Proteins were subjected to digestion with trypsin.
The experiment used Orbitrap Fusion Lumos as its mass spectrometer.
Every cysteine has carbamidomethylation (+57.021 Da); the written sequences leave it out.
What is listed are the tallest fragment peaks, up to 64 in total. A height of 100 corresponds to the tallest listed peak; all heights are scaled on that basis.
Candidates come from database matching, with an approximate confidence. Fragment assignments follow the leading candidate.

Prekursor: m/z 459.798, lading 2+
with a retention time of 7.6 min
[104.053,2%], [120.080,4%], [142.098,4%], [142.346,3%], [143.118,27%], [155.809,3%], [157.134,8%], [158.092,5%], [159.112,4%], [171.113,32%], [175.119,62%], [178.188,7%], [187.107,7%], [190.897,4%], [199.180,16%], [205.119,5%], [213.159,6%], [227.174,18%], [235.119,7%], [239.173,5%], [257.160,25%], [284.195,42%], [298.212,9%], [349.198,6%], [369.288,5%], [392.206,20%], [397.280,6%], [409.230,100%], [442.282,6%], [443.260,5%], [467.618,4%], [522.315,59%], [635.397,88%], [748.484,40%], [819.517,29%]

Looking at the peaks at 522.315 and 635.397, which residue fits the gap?
The match is leucine or isoleucine (L/I): gap 113.082, residue mass 113.084.

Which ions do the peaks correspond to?
a2 at 143.12, y1-NH3 at 158.09, b2 at 171.11, y1 at 175.12, internal-IL-CO at 199.18, internal-IL at 227.17, internal-PH at 235.12, b3 at 284.20, internal-AIL at 298.21, a4 at 369.29, y3-NH3 at 392.21, b4 at 397.28, y3 at 409.23, y4 at 522.32, y5 at 635.40, y6 at 748.48, y7 at 819.52

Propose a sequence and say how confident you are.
{"VAILIPHR": 0.99}